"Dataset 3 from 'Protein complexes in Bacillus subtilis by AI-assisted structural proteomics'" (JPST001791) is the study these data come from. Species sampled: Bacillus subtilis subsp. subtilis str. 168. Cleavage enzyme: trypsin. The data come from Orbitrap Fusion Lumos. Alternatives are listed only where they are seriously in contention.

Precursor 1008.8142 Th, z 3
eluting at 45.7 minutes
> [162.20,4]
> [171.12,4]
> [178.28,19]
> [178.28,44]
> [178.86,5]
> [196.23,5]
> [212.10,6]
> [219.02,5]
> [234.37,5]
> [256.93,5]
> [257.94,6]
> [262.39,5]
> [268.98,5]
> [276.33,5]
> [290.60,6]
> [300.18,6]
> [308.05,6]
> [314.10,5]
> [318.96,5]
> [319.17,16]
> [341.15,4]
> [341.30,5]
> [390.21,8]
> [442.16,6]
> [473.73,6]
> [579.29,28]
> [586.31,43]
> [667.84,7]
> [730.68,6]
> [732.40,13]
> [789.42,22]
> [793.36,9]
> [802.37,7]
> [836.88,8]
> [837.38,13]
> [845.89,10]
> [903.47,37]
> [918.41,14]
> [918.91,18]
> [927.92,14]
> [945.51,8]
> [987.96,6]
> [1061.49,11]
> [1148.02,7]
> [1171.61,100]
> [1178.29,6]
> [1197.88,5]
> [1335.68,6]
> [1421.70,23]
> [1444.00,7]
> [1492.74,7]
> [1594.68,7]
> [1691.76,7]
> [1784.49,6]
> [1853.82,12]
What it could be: {"HIAAGEPINPNDDTSASYPENVTQLAGSR": "90%"}
Chemical formula: C127H198N38O48; Cleavages seen: 11 of 28; Taxon: Bacillus subtilis; Neutral mass: 3023.421 Da
Labelled peaks:
- 212.10: internal NP
- 319.17: y3
- 341.15: internal PEN
- 390.21: y4
- 442.16: internal PNDD
- 579.29: b6
- 586.31: y11++
- 667.84: y12++
- 732.40: y7
- 789.42: b8
- 793.36: b16-H2O++
- 802.37: b16++
- 836.88: b17-H2O++
- 837.38: b17-NH3++
- 845.89: b17++
- 903.47: b9
- 918.41: b18-H2O++
- 918.91: b18-H2O++ isotope
- 945.51: y9
- 1061.49: y20++
- 1171.61: y11
- 1421.70: y13
- 1492.74: y14
- 1853.82: b18